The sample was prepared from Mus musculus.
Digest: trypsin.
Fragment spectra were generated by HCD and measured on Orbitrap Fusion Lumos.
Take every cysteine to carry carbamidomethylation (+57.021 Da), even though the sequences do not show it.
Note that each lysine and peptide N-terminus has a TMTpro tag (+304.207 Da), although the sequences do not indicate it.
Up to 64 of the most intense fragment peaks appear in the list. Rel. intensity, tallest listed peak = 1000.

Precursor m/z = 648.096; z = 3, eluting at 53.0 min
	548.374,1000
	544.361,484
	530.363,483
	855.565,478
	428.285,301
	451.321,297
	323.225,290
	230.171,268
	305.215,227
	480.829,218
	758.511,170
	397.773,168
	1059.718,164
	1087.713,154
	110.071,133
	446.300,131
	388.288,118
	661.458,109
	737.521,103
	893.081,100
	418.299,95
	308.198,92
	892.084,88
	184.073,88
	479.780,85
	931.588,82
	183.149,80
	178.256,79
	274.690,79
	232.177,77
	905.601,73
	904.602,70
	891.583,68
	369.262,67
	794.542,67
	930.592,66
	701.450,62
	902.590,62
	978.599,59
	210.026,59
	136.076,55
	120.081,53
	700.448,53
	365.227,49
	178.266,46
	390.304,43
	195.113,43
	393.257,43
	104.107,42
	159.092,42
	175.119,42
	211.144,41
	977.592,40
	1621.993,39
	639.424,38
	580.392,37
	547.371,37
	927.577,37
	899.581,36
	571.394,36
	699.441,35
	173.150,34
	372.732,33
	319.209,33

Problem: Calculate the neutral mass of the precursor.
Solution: Computed: 1941.266 Da. Method: (m/z − 1.00728) × 3.

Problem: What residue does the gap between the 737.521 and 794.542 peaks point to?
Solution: Measured gap 57.021 versus residue mass 57.021: a match to glycine (G).

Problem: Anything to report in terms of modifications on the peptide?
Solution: No.

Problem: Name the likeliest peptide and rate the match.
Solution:
  KGPPVPPLPK [near certain]

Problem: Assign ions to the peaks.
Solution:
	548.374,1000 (y2)
	544.361,484 (b5 2+)
	530.363,483 (y2-H2O)
	855.565,478 (y5)
	428.285,301 (y5 2+)
	451.321,297 (y1)
	323.225,290 (unassigned)
	230.171,268 (unassigned)
	305.215,227 (tag ion)
	480.829,218 (unassigned)
	758.511,170 (y4)
	397.773,168 (b2 2+)
	1059.718,164 (a5)
	1087.713,154 (b5)
	110.071,133 (unassigned)
	446.300,131 (b3 2+)
	388.288,118 (unassigned)
	661.458,109 (y3)
	737.521,103 (b1)
	893.081,100 (unassigned)
	418.299,95 (unassigned)
	308.198,92 (PPL internal)
	892.084,88 (unassigned)
	184.073,88 (unassigned)
	479.780,85 (unassigned)
	931.588,82 (unassigned)
	183.149,80 (PL-CO internal)
	178.256,79 (unassigned)
	274.690,79 (y2 2+)
	232.177,77 (unassigned)
	905.601,73 (unassigned)
	904.602,70 (unassigned)
	891.583,68 (unassigned)
	369.262,67 (b1 2+)
	794.542,67 (b2)
	930.592,66 (unassigned)
	701.450,62 (unassigned)
	902.590,62 (unassigned)
	978.599,59 (unassigned)
	210.026,59 (unassigned)
	136.076,55 (unassigned)
	120.081,53 (unassigned)
	700.448,53 (unassigned)
	365.227,49 (unassigned)
	178.266,46 (unassigned)
	390.304,43 (unassigned)
	195.113,43 (PP internal)
	393.257,43 (unassigned)
	104.107,42 (unassigned)
	159.092,42 (unassigned)
	175.119,42 (unassigned)
	211.144,41 (PL internal)
	977.592,40 (unassigned)
	1621.993,39 (unassigned)
	639.424,38 (unassigned)
	580.392,37 (unassigned)
	547.371,37 (unassigned)
	927.577,37 (unassigned)
	899.581,36 (unassigned)
	571.394,36 (unassigned)
	699.441,35 (unassigned)
	173.150,34 (unassigned)
	372.732,33 (unassigned)
	319.209,33 (unassigned)

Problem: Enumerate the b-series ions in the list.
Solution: b1, b2, b3 and b5.

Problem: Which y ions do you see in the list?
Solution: y1, y2, y3, y4 and y5.

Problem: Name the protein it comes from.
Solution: Amphiphysin (Amph, Q7TQF7), residues 299 to 308 (not unique: other genes encoding it, 1).